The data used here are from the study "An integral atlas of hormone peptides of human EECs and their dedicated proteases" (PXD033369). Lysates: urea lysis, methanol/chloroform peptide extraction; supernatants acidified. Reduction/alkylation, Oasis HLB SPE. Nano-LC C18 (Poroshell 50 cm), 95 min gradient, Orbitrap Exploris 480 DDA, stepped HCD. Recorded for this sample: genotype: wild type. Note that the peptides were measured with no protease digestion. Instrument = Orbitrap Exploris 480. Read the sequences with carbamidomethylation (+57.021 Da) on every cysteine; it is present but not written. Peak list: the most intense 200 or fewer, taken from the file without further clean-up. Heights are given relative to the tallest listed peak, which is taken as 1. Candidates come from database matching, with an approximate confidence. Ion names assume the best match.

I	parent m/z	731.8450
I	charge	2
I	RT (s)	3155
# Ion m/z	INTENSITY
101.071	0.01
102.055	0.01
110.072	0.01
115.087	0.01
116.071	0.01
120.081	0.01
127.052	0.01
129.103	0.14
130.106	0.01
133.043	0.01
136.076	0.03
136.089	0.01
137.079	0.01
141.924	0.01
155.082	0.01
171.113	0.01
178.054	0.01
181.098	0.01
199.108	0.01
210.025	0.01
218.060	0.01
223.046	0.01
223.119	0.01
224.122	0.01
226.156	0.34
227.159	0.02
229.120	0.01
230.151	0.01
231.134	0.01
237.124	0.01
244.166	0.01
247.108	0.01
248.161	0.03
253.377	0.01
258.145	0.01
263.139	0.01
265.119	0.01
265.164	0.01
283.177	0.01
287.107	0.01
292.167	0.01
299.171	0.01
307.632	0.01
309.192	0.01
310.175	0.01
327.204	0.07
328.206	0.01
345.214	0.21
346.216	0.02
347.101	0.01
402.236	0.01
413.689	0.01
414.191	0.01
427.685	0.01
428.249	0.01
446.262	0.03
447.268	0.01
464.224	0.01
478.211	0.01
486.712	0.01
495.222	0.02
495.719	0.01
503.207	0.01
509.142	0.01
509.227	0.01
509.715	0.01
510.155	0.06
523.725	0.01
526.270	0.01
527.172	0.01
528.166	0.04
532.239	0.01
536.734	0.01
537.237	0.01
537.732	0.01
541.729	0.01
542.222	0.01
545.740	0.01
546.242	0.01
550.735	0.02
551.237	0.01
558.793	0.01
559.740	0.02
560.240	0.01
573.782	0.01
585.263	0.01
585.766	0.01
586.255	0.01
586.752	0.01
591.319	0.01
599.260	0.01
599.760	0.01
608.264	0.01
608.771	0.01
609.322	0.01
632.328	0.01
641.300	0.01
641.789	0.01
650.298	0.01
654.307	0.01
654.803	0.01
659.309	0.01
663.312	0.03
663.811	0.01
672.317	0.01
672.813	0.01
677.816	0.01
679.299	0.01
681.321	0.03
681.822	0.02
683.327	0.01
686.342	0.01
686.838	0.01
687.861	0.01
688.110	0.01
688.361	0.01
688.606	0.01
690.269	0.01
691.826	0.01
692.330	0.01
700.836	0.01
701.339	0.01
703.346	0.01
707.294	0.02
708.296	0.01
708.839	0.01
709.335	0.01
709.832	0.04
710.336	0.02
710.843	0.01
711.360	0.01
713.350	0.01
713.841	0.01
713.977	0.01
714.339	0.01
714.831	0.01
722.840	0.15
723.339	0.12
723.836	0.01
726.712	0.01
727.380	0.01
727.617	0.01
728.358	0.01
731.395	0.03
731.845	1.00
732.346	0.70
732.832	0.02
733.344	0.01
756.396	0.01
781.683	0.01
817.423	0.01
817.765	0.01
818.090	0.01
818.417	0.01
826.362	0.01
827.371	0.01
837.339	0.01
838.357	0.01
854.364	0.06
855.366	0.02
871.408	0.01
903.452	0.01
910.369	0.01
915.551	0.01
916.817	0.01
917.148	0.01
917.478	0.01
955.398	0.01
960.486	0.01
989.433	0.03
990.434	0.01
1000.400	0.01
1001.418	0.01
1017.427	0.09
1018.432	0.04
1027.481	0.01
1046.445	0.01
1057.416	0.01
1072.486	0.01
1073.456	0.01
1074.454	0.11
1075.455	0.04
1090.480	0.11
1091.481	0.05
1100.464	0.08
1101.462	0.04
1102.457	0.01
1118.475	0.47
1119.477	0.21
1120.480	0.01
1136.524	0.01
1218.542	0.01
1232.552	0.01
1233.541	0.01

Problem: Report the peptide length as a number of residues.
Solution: A total of 12 residues.

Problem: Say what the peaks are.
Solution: 248.161 -> y2+ | 345.214 -> y3+ | 446.262 -> y4+ | 609.322 -> y5+ | 756.396 -> y6+ | 960.486 -> y8+ | 558.793 -> y9++ | 218.060 -> b2+ | 347.101 -> b3+ | 503.207 -> b4+ | 707.294 -> b6+ | 854.364 -> b7+ | 427.685 -> b7++ | 1017.427 -> b8+ | 1118.475 -> b9+ | 559.740 -> b9++ | 608.264 -> b10++ | 672.317 -> b11++ | 102.055 -> y1-H2O+ | 230.151 -> y2-H2O+ | 231.134 -> y2-NH3+ | 327.204 -> y3-H2O+ | 428.249 -> y4-H2O+ | 591.319 -> y5-H2O+ | 690.269 -> b6-NH3+ | 837.339 -> b7-NH3+ | 1000.400 -> b8-NH3+ | 1100.464 -> b9-H2O+ | 550.735 -> b9-H2O++ | 599.260 -> b10-H2O++ | 663.312 -> b11-H2O++ | 133.043 -> a1+ | 679.299 -> a6+ | 989.433 -> a8+ | 1090.480 -> a9+ | 722.840 -> p-H2O++ | 731.845 -> p++ | 171.113 -> TP-CO internal | 181.098 -> TP-H2O internal | 199.108 -> TP internal | 226.156 -> PK internal | 237.124 -> YT-CO internal | 247.108 -> YT-H2O internal | 265.119 -> YT internal | 120.081 -> immonium F | 136.076 -> immonium Y | 137.079 -> immonium Y iso1 | 227.159 -> PK internal iso1 | 328.206 -> y3-H2O+ iso1 | 346.216 -> y3+ iso1 | 447.268 -> y4+ iso1 | 551.237 -> b9-H2O++ iso1 | 560.240 -> b9++ iso1 | 599.760 -> b10-H2O++ iso1 | 608.771 -> b10++ iso1 | 663.811 -> b11-H2O++ iso1 | 672.813 -> b11++ iso1 | 708.296 -> b6+ iso1 | 723.339 -> p-H2O++ iso1 | 723.836 -> p-H2O++ iso2 | 732.346 -> p++ iso1 | 855.366 -> b7+ iso1 | 990.434 -> a8+ iso1 | 1018.432 -> b8+ iso1 | 1091.481 -> a9+ iso1 | 1101.462 -> b9-H2O+ iso1 | 1102.457 -> b9-H2O+ iso2 | 1119.477 -> b9+ iso1 | 1120.480 -> b9+ iso2

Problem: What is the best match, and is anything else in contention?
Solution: CGERGFFYTPKT
Confidence in the match: 99%
Other possibilities: nothing close

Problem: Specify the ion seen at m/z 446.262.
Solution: The signal at m/z 446.262 is annotated y4+: the last 4 residues (TPKT), charge 1+.

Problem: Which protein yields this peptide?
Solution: Insulin, isoform 2 (INS-IGF2, F8WCM5), residues 43 to 54 (shared; other genes: 1).

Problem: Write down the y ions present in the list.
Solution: y2, y3, y4, y5, y6, y8 and y9.